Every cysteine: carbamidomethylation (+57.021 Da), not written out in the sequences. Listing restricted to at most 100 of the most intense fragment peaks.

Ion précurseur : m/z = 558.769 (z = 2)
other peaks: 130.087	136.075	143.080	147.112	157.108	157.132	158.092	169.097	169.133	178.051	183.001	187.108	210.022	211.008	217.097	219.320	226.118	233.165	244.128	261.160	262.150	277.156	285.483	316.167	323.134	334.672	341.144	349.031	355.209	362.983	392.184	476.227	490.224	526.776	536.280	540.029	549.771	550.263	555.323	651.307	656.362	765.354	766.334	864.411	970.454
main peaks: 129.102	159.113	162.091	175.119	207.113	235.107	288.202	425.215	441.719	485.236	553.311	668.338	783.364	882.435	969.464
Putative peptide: FSVDDKYSR (near certain)
PTMs: none
Matched intensity: 74%
Protein: H/ACA ribonucleoprotein complex subunit 3 (nop10, Q54J26)
Observed mass: 1115.523 Da
Marked peaks: 136.08 imm Y | 157.11 y(1)-H2O | 158.09 y(1)-NH3 | 159.11 int(SV-CO) | 169.10 int(SV-H2O) | 175.12 y(1) | 187.11 int(SV) | 207.11 a(2) | 217.10 b(2)-H2O | 235.11 b(2) | 244.13 int(DK) | 262.15 y(2) | 277.16 y(4)²⁺ | 316.17 b(3)-H2O | 334.67 y(5)²⁺ | 392.18 y(6)²⁺ | 425.22 y(3) | 441.72 y(7)²⁺ | 476.23 y(8)-H2O²⁺ | 485.24 y(8)²⁺ | 536.28 y(4)-NH3 | 549.77 parent-H2O²⁺ | 550.26 parent-NH3²⁺ | 553.31 y(4) | 651.31 y(5)-NH3 | 668.34 y(5) | 765.35 y(6)-H2O | 766.33 y(6)-NH3 | 783.36 y(6) | 882.44 y(7) | 969.46 y(8)

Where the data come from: The sample comes from Dictyostelium discoideum. Sample details: strain: AX3; genotype: wild type; treatment: immunoprecipitation with anti-O-Ser-fucose antibody; extract: anti-FOS immunoprecipitate. Protein digestion was performed with trypsin. Run on Q Exactive Plus, fragmented with HCD.